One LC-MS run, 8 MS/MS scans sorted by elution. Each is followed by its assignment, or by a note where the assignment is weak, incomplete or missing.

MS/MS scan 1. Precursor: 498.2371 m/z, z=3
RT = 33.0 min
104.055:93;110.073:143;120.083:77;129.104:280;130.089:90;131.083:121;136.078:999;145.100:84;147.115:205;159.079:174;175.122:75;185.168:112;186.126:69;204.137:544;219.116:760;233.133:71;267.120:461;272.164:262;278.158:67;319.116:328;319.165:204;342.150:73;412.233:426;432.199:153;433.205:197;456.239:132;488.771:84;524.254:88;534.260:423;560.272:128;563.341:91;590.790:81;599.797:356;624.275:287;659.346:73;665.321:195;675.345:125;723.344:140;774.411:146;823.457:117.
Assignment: not identified

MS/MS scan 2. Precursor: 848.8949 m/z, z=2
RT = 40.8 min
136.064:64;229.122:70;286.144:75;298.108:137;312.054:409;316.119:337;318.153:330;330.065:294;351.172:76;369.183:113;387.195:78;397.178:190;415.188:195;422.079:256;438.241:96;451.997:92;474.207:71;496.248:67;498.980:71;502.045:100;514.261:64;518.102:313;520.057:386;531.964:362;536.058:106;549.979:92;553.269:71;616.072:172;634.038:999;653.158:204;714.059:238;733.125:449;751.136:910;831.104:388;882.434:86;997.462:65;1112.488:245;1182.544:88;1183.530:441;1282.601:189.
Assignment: EGEVVAN(+0.98)DSLEDAGYK, 99%
Modifications: deamidation on N7
Mass error: +16.3 ppm
Explained intensity: 26%
Fragment assignments:
136.064:64 unassigned;229.122:70 unassigned;286.144:75 internal GEV;298.108:137 b(3)-H2O+;312.054:409 unassigned;316.119:337 b(3)+;318.153:330 unassigned;330.065:294 unassigned;351.172:76 unassigned;369.183:113 unassigned;387.195:78 a(4)+;397.178:190 b(4)-H2O+;415.188:195 b(4)+;422.079:256 unassigned;438.241:96 y(4)+;451.997:92 unassigned;474.207:71 unassigned;496.248:67 b(5)-H2O+;498.980:71 unassigned;502.045:100 unassigned;514.261:64 b(5)+;518.102:313 unassigned;520.057:386 unassigned;531.964:362 unassigned;536.058:106 unassigned;549.979:92 unassigned;553.269:71 y(5)+;616.072:172 unassigned;634.038:999 unassigned;653.158:204 unassigned;714.059:238 unassigned;733.125:449 unassigned;751.136:910 unassigned;831.104:388 unassigned;882.434:86 y(8)+;997.462:65 y(9)+;1112.488:245 y(10)+;1182.544:88 unassigned;1183.530:441 y(11)+;1282.601:189 y(12)+.

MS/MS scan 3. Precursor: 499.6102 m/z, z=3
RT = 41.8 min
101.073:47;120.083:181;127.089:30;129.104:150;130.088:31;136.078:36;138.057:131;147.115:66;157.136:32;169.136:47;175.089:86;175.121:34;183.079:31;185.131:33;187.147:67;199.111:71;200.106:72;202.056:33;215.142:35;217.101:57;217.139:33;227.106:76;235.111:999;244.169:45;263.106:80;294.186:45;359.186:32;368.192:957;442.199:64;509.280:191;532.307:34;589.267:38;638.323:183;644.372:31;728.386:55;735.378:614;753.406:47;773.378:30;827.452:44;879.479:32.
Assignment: AM(+15.99)TLALADAHLQPK via the M+1 peak, 30% or something else, 70%
Fragment assignments:
101.073:47 unassigned;120.083:181 unassigned;127.089:30 unassigned;129.104:150 unassigned;130.088:31 y(1)-NH3+;136.078:36 unassigned;138.057:131 unassigned;147.115:66 y(1)+;157.136:32 unassigned;169.136:47 unassigned;175.089:86 unassigned;175.121:34 unassigned;183.079:31 unassigned;185.131:33 unassigned;187.147:67 unassigned;199.111:71 unassigned;200.106:72 unassigned;202.056:33 unassigned;215.142:35 unassigned;217.101:57 unassigned;217.139:33 unassigned;227.106:76 unassigned;235.111:999 unassigned;244.169:45 y(2)+;263.106:80 unassigned;294.186:45 unassigned;359.186:32 unassigned;368.192:957 unassigned;442.199:64 unassigned;509.280:191 unassigned;532.307:34 y(10)++;589.267:38 unassigned;638.323:183 unassigned;644.372:31 unassigned;728.386:55 unassigned;735.378:614 unassigned;753.406:47 unassigned;773.378:30 unassigned;827.452:44 unassigned;879.479:32 y(8)+.

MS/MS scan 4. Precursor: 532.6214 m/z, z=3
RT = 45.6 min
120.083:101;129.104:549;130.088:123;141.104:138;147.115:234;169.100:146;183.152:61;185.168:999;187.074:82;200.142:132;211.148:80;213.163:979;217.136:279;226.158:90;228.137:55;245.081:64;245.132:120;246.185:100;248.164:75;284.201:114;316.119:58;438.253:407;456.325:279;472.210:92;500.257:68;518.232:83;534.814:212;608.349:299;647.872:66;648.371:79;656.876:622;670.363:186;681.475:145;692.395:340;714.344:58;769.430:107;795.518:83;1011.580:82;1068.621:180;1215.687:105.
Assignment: (+57.02)-VADEIEIVGIHDTK, 70% or something else, 30%
Fragment assignments:
120.083:101 unassigned;129.104:549 a(1)+;130.088:123 y(1)-NH3+;141.104:138 unassigned;147.115:234 y(1)+;169.100:146 unassigned;183.152:61 unassigned;185.168:999 unassigned;187.074:82 unassigned;200.142:132 a(2)+;211.148:80 unassigned;213.163:979 unassigned;217.136:279 unassigned;226.158:90 unassigned;228.137:55 b(2)+;245.081:64 unassigned;245.132:120 unassigned;246.185:100 unassigned;248.164:75 y(2)+;284.201:114 unassigned;316.119:58 unassigned;438.253:407 unassigned;456.325:279 unassigned;472.210:92 b(4)+;500.257:68 y(4)+;518.232:83 unassigned;534.814:212 unassigned;608.349:299 unassigned;647.872:66 unassigned;648.371:79 unassigned;656.876:622 unassigned;670.363:186 y(6)+;681.475:145 unassigned;692.395:340 unassigned;714.344:58 b(6)+;769.430:107 y(7)+;795.518:83 unassigned;1011.580:82 unassigned;1068.621:180 unassigned;1215.687:105 unassigned.

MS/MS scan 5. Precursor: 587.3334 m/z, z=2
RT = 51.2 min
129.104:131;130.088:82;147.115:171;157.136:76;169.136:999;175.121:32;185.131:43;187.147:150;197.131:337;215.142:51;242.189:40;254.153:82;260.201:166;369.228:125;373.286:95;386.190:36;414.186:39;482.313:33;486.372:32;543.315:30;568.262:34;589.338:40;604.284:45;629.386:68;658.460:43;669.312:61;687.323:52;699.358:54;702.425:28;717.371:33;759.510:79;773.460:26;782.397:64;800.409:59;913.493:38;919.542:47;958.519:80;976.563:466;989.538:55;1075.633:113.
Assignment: TLDDVFIPPR via the M+1 peak, 80% or something else, 20%
Fragment assignments:
129.104:131 unassigned;130.088:82 unassigned;147.115:171 unassigned;157.136:76 unassigned;169.136:999 unassigned;175.121:32 y(1)+;185.131:43 unassigned;187.147:150 a(2)+;197.131:337 b(2)-H2O+;215.142:51 b(2)+;242.189:40 unassigned;254.153:82 unassigned;260.201:166 unassigned;369.228:125 y(3)+;373.286:95 unassigned;386.190:36 unassigned;414.186:39 unassigned;482.313:33 y(4)+;486.372:32 unassigned;543.315:30 unassigned;568.262:34 unassigned;589.338:40 unassigned;604.284:45 unassigned;629.386:68 y(5)+;658.460:43 unassigned;669.312:61 unassigned;687.323:52 unassigned;699.358:54 unassigned;702.425:28 unassigned;717.371:33 unassigned;759.510:79 unassigned;773.460:26 unassigned;782.397:64 unassigned;800.409:59 unassigned;913.493:38 unassigned;919.542:47 unassigned;958.519:80 y(8)+;976.563:466 unassigned;989.538:55 unassigned;1075.633:113 unassigned.

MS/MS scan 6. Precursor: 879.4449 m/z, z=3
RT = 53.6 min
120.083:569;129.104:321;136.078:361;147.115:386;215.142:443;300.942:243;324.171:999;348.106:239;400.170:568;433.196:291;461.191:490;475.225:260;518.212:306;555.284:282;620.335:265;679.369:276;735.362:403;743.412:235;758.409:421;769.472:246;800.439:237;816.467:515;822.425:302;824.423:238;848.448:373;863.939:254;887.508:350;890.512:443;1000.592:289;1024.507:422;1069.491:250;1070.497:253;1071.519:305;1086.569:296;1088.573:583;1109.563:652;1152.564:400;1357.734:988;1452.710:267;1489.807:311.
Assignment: C(+39.99)GFIGC(+57.02)INNKPVAISADDKAVFEK, 40% or something else, 60%
Fragment assignments:
120.083:569 imm F;129.104:321 y(1)-H2O+;136.078:361 unassigned;147.115:386 y(1)+;215.142:443 unassigned;300.942:243 unassigned;324.171:999 unassigned;348.106:239 b(3)+;400.170:568 unassigned;433.196:291 a(4)+;461.191:490 b(4)+;475.225:260 unassigned;518.212:306 b(5)+;555.284:282 y(10)++;620.335:265 unassigned;679.369:276 unassigned;735.362:403 unassigned;743.412:235 unassigned;758.409:421 unassigned;769.472:246 unassigned;800.439:237 unassigned;816.467:515 unassigned;822.425:302 unassigned;824.423:238 unassigned;848.448:373 unassigned;863.939:254 unassigned;887.508:350 unassigned;890.512:443 unassigned;1000.592:289 unassigned;1024.507:422 unassigned;1069.491:250 unassigned;1070.497:253 unassigned;1071.519:305 unassigned;1086.569:296 unassigned;1088.573:583 y(20)++;1109.563:652 y(10)+;1152.564:400 unassigned;1357.734:988 unassigned;1452.710:267 unassigned;1489.807:311 y(14)+.

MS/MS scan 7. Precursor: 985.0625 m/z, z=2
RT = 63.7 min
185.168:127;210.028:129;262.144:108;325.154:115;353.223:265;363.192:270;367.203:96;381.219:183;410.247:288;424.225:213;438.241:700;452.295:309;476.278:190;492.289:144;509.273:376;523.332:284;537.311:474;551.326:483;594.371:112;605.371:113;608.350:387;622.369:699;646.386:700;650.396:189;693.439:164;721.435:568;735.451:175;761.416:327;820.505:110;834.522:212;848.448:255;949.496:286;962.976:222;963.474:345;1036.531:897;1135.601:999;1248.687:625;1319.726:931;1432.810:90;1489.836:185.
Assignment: VLN(-17.03)GLGIAIVSTSEGVITDK, 70% or something else, 30%
Fragment assignments:
185.168:127 a(2)+;210.028:129 unassigned;262.144:108 y(2)+;325.154:115 internal N(-17.03)GLG;353.223:265 unassigned;363.192:270 y(3)+;367.203:96 b(4)+;381.219:183 internal LN(-17.03)GL;410.247:288 unassigned;424.225:213 unassigned;438.241:700 unassigned;452.295:309 unassigned;476.278:190 y(4)+;492.289:144 unassigned;509.273:376 unassigned;523.332:284 unassigned;537.311:474 b(6)+;551.326:483 unassigned;594.371:112 unassigned;605.371:113 unassigned;608.350:387 unassigned;622.369:699 unassigned;646.386:700 unassigned;650.396:189 b(7)+;693.439:164 a(8)+;721.435:568 b(8)+;735.451:175 unassigned;761.416:327 y(7)+;820.505:110 unassigned;834.522:212 b(9)+;848.448:255 y(8)+;949.496:286 y(9)+;962.976:222 unassigned;963.474:345 unassigned;1036.531:897 y(10)+;1135.601:999 y(11)+;1248.687:625 y(12)+;1319.726:931 y(13)+;1432.810:90 y(14)+;1489.836:185 y(15)+.

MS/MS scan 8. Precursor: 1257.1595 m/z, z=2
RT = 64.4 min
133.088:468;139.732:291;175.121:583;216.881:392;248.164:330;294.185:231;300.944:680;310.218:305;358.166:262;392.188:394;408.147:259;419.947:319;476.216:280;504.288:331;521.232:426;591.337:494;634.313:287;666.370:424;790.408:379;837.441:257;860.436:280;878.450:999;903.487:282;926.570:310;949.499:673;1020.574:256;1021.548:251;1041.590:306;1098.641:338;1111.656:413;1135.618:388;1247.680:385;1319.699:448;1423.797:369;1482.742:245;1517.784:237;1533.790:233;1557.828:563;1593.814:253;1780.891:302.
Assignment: LYDELVGIQYGDVVAPDGW(+15.99)IFK, 40% or something else, 60%
Fragment assignments:
133.088:468 unassigned;139.732:291 unassigned;175.121:583 unassigned;216.881:392 unassigned;248.164:330 unassigned;294.185:231 y(2)+;300.944:680 unassigned;310.218:305 unassigned;358.166:262 internal DEL;392.188:394 b(3)+;408.147:259 internal YDE;419.947:319 unassigned;476.216:280 unassigned;504.288:331 unassigned;521.232:426 b(4)+;591.337:494 y(4)-H2O+;634.313:287 b(5)+;666.370:424 y(5)+;790.408:379 b(7)+;837.441:257 unassigned;860.436:280 y(7)-H2O+;878.450:999 y(7)+;903.487:282 b(8)+;926.570:310 unassigned;949.499:673 y(8)+;1020.574:256 unassigned;1021.548:251 unassigned;1041.590:306 unassigned;1098.641:338 unassigned;1111.656:413 unassigned;1135.618:388 unassigned;1247.680:385 unassigned;1319.699:448 y(12)+;1423.797:369 unassigned;1482.742:245 y(13)+;1517.784:237 unassigned;1533.790:233 unassigned;1557.828:563 unassigned;1593.814:253 unassigned;1780.891:302 y(16)+.

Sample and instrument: Conditions of this sample: material: bacterial cells; medium: meat simulation medium; time: exponential growth phase. Peptides were generated by digestion with trypsin. Instrument: Q Exactive HF-X, HCD.